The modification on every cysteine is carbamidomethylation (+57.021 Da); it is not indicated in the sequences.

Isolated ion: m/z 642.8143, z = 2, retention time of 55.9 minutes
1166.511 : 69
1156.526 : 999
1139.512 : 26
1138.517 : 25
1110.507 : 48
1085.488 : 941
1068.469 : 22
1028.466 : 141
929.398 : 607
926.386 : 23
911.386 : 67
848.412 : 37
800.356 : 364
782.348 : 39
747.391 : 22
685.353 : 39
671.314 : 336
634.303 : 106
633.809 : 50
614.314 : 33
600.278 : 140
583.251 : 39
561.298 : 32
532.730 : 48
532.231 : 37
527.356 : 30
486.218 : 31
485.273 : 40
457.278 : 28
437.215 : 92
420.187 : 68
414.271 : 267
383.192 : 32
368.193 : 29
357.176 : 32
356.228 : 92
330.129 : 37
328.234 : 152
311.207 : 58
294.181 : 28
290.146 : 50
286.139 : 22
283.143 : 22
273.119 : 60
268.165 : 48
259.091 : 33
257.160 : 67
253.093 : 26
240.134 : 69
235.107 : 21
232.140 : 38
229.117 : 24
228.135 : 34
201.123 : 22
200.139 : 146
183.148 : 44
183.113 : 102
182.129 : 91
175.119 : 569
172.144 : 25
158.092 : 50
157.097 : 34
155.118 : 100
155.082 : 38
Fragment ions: 175.119 [y1] | 290.146 [y2] | 437.215 [y3] | 600.278 [y4] | 671.314 [y5] | 800.356 [y6] | 929.398 [y7] | 1028.466 [y8] | 1085.488 [y9] | 1156.526 [y10] | 200.139 [b2] | 257.160 [b3] | 356.228 [b4] | 485.273 [b5] | 614.314 [b6] | 685.353 [b7] | 848.412 [b8] | 1110.507 [b10] | 158.092 [y1-NH3] | 273.119 [y2-NH3] | 420.187 [y3-NH3] | 583.251 [y4-NH3] | 782.348 [y6-H2O] | 911.386 [y7-H2O] | 1068.469 [y9-NH3] | 1138.517 [y10-H2O] | 182.129 [b2-H2O] | 183.113 [b2-NH3] | 240.134 [b3-NH3] | 172.144 [a2] | 328.234 [a4] | 457.278 [a5] | 633.809 [precursor-H2O²⁺] | 634.303 [precursor-NH3²⁺] | 157.097 [int GV] | 201.123 [int VE-CO] | 228.135 [int AGV] | 229.117 [int VE] | 235.107 [int AY] | 259.091 [int EE] | 286.139 [int GVE] | 330.129 [int EEA] | 357.176 [int AGVE] | 1139.512 [y10-H2O 13C]
What it could be:
1. KAGVEEAYFDR [0.99]
Calculated mass: 1283.6146 Da
Mass error: -0.4 ppm
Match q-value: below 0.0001
Precursor neutral mass: 1283.614 Da
Order not fixed by the main ion series: none

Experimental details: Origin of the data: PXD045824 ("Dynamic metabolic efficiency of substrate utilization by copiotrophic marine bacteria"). The study's record names Alteromonas macleodii and Ruegeria pomeroyi DSS-3. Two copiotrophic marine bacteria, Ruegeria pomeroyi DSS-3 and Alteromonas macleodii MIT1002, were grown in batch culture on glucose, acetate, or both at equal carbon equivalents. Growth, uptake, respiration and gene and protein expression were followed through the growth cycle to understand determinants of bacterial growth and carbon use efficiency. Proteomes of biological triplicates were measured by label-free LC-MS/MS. Recorded for this sample: strain: DSS-3; material: cells; medium: glucose + acetate. Digestion was done with trypsin. The instrument used was Orbitrap Fusion.